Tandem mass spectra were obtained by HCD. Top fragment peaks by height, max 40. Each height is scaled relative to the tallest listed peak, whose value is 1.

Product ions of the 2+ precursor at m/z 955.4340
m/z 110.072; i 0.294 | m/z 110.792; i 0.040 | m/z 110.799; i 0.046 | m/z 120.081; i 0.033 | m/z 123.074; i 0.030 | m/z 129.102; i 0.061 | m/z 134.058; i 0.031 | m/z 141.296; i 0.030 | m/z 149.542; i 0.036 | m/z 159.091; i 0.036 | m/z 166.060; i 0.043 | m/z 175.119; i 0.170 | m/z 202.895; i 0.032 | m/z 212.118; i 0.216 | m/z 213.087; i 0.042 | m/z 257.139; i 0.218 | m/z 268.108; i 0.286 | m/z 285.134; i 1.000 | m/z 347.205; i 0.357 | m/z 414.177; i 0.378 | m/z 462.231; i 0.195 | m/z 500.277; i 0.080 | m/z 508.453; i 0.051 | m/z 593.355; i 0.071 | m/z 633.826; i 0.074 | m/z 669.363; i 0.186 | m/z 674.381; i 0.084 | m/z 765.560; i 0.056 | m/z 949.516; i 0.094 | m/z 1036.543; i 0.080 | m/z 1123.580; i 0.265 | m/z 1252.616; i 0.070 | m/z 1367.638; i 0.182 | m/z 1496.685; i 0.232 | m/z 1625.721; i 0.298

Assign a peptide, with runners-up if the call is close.
FHEEDESSFQLVDTAR
Conf.: very strong, 99%
Alternatives: none in contention

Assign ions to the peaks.
mz,ion
110.072,imm H
120.081,imm F
175.119,y1
257.139,a2
285.134,b2
347.205,y3
414.177,b3
462.231,y4
674.381,y6
949.516,y8
1036.543,y9
1123.580,y10
1252.616,y11
1367.638,y12
1496.685,y13
1625.721,y14

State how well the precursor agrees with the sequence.
Calculated m/z 955.4318 implies an error of +2.3 ppm.